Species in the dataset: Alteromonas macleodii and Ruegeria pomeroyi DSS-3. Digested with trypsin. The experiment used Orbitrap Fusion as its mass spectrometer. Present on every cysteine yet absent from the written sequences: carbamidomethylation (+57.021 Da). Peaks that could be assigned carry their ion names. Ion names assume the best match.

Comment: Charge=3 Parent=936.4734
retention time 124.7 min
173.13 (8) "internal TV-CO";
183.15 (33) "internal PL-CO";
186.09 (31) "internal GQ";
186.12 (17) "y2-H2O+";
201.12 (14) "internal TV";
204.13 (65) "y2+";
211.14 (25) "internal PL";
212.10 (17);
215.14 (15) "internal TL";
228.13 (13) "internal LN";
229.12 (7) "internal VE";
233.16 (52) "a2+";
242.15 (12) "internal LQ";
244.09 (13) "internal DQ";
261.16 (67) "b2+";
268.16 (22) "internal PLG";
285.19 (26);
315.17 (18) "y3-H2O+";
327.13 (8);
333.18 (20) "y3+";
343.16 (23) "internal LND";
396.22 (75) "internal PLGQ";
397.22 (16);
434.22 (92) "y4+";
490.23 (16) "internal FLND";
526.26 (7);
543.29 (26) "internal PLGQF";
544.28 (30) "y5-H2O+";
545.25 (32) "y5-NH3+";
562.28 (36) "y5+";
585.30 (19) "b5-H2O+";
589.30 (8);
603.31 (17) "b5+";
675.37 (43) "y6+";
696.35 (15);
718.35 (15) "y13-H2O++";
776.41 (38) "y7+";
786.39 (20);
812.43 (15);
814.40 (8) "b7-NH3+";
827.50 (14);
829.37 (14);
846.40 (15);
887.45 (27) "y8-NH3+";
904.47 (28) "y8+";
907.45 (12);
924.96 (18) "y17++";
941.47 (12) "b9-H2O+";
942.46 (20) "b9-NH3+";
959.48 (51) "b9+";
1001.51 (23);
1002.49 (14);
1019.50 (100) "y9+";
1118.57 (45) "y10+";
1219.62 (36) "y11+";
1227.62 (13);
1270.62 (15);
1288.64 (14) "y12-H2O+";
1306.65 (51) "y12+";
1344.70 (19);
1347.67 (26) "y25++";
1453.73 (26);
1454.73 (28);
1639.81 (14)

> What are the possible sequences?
{"LFLNDVEGAPLGQFSTVDQTLQTEGK": "confident, 99%"}

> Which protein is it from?
Phosphodiester glycosidase domain-containing protein (SPO3836, Q5LLT5, Ruegeria pomeroyi), residues 46 to 71.